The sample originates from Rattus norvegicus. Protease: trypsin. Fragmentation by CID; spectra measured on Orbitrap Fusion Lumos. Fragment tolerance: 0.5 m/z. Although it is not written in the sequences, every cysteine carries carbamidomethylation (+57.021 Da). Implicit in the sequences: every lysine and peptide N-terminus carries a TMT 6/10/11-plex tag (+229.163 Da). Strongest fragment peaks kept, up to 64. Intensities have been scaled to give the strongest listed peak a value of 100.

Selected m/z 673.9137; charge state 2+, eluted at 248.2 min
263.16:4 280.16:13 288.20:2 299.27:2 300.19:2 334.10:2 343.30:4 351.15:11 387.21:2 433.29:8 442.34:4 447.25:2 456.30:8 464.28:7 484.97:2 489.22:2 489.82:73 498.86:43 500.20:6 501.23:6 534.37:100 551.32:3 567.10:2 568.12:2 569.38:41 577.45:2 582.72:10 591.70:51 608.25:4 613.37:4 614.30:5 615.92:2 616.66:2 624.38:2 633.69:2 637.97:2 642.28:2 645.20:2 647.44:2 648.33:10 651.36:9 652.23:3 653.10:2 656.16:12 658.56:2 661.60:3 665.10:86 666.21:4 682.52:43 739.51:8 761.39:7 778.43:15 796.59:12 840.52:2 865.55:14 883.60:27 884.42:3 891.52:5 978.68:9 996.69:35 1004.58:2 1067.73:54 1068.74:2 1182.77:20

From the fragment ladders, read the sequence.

Precursor (2+) at m/z 673.9137: neutral mass 1345.813 Da.

y series, C-terminal end first, starting from the mass of water plus a proton (19.018):
y2 280.16: +261.14 = maybe C(+57.02) + T, or F + N, or M(+15.99) + N; order not shown
y3 351.15: +70.99 = A
y4 464.28: +113.13 = L/I
y5 551.32: +87.04 = S
y6 608.25: +56.93 = G
y8 778.43: +170.18 = maybe A + V, or G + L/I; order not shown
y9 891.52: +113.09 = L/I
y10 1004.58: +113.06 = L/I
MH+ minus the last y ion: 342.24 = L/I with the terminal +229.16

In the b series, reading runs from the N-terminus and begins at a proton (1.007):
b1 343.30: +342.29 = L/I with the terminal +229.16
b2 456.30: +113.00 = L/I
b3 569.38: +113.08 = L/I
b4 682.52: +113.14 = L/I
b5 739.51: +56.99 = G
b6 796.59: +57.08 = G
b7 883.60: +87.01 = S
b8 996.69: +113.09 = L/I
b9 1067.73: +71.04 = A
End of the b ladder to MH+ - H2O: 261.08 = maybe C(+57.02) + T, or F + N, or M(+15.99) + N; order not shown

Combined: LLLLGGSLA[261.14]. These steps give only the mass of each gap. Read L as L or I.

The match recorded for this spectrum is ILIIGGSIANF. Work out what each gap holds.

- NF: calculated 261.111, observed 261.14
Total: 1345.817 Da calculated, 1345.813 Da from the precursor.

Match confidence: almost certain, 99%
Matched peaks: [(280.16, "y2 +NF"), (351.15, "y3 +A"), (464.28, "y4 +I"), (551.32, "y5 +S"), (608.25, "y6 +G"), (778.43, "y8 +IG"), (891.52, "y9 +I"), (1004.58, "y10 +L"), (343.30, "b1 +I"), (456.30, "b2 +L"), (569.38, "b3 +I"), (682.52, "b4 +I"), (739.51, "b5 +G"), (796.59, "b6 +G"), (883.60, "b7 +S"), (996.69, "b8 +I"), (1067.73, "b9 +A"), (263.16, "y2-NH3"), (447.25, "y4-NH3"), (648.33, "y7-NH3"), (761.39, "y8-NH3"), (865.55, "b7-H2O"), (978.68, "b8-H2O"), (665.10, "parent-H2O²⁺"), (884.42, "b7 iso1"), (1068.74, "b9 iso1")]